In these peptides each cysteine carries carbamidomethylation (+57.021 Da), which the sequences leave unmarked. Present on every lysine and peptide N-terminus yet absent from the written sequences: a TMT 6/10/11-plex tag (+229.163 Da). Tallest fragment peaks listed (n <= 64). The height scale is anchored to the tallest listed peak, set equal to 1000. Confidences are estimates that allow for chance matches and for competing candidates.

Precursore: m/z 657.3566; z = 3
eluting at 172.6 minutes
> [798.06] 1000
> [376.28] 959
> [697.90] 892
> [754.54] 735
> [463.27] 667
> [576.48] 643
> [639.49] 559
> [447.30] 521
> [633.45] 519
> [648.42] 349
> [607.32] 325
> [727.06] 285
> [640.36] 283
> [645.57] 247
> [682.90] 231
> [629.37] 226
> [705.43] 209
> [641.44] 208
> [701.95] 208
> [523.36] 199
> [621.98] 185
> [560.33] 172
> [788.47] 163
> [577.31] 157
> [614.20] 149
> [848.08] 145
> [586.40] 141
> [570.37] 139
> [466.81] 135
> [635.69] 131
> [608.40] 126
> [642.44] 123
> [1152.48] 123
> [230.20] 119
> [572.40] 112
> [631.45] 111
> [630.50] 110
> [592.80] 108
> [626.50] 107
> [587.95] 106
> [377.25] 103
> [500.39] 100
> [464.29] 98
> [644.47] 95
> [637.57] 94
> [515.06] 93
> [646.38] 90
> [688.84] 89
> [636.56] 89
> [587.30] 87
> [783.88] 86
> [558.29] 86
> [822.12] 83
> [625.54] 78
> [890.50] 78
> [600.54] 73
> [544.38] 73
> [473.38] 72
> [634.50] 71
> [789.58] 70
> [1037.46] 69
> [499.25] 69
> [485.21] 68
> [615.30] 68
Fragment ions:
m/z 376.28: y(1) +K
m/z 463.27: y(2) +S
m/z 705.43: y(4) +EL
m/z 607.32: b(3) +TYL
m/z 890.50: b(6) +PDA
m/z 1037.46: b(7) +M(+15.99)
m/z 1152.48: b(8) +D
m/z 633.45: b(9)^2 +L
m/z 697.90: b(10)^2 +E
m/z 754.54: b(11)^2 +L
m/z 798.06: b(12)^2 +S
m/z 688.84: b(10)-H2O^2
m/z 576.48: y(3) or y(8)^2
m/z 377.25: y(1) 13C
m/z 464.29: y(2) 13C
m/z 608.40: b(3) 13C
Assignment: TYLPDAM(+15.99)DLELSK
Conf.: 60%
Also possible: TYLP(+15.99)DAMDLELSK, 40%
The peaks do not settle the modification site.
Protein's organism: Mus musculus
Observed mass: 1969.048 Da

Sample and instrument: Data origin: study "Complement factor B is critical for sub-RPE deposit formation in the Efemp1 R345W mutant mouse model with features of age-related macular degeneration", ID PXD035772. The sample originates from Mus musculus. The digesting enzyme was trypsin. Data were collected with CID fragmentation on Orbitrap Fusion Lumos. Fragment tolerance: 0.5 m/z.